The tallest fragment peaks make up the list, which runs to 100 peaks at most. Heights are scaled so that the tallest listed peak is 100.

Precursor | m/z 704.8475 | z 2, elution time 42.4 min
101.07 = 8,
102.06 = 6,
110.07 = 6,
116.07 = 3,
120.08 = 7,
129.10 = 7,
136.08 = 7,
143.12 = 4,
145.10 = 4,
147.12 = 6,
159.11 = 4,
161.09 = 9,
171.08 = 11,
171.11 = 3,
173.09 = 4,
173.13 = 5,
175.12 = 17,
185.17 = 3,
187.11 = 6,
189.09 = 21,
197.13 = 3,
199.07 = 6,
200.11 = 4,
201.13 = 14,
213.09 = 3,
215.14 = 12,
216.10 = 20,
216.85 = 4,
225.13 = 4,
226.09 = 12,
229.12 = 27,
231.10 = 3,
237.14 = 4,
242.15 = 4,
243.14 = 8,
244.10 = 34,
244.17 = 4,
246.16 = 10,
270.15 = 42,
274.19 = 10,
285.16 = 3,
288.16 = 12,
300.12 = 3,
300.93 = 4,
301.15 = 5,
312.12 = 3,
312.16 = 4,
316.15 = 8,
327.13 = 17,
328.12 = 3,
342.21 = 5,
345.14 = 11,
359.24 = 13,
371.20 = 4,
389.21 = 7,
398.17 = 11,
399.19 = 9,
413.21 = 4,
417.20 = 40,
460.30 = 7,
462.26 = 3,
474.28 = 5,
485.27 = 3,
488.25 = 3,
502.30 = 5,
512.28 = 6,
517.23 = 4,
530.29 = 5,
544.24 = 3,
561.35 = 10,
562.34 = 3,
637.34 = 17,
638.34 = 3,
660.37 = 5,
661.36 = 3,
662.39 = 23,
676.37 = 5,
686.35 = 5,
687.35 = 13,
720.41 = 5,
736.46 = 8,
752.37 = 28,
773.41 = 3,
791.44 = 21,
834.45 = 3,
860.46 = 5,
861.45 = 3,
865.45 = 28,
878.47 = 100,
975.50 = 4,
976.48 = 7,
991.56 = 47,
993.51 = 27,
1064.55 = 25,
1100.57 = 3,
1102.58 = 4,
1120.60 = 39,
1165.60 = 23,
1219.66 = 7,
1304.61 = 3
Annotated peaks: y1 +R at 175.12, y2 +A at 246.16, y3 +L at 359.24, y4 +D at 474.28, y5 +Y at 637.34, y6 +D at 752.37, y7 +I at 865.45, y8 +Q at 993.51, y9 +A at 1064.55, y10 +T at 1165.60, b2 +NE at 244.10, b3 +T at 345.14, b5 +AQ at 544.24, y8-H2O at 975.50, y8-NH3 at 976.48, y8-H2O++ at 488.25, b2-H2O at 226.09, b3-H2O at 327.13, b3-NH3 at 328.12, b4-H2O at 398.17, a2 at 216.10, internal TAQ at 301.15, Q immonium at 101.07, E immonium at 102.06, Y immonium at 136.08
Top hit: NETAQIDYDLAR
ID confidence: confident
Mods: none
Cleavages seen: 10 of 11
Observed mass: 1407.680 Da
Order taken from the database: N1-E2
Likely co-fragmented peptide: TSVEISETTTLAR (2+), giving b2 at 189.09, b3 at 288.16, b4 at 417.20, y4 at 460.30, b5 at 530.29, y5 at 561.35, y6 at 662.39, y7 at 791.44, y8 at 878.47, y9 at 991.56, y10 at 1120.60, y11 at 1219.66

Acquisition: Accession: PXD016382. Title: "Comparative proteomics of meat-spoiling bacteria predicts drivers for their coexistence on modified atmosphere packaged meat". The sample: material: bacterial cells; medium: meat simulation medium; time: exponential growth phase. The protease here was trypsin. Acquisition: HCD on Q Exactive HF-X.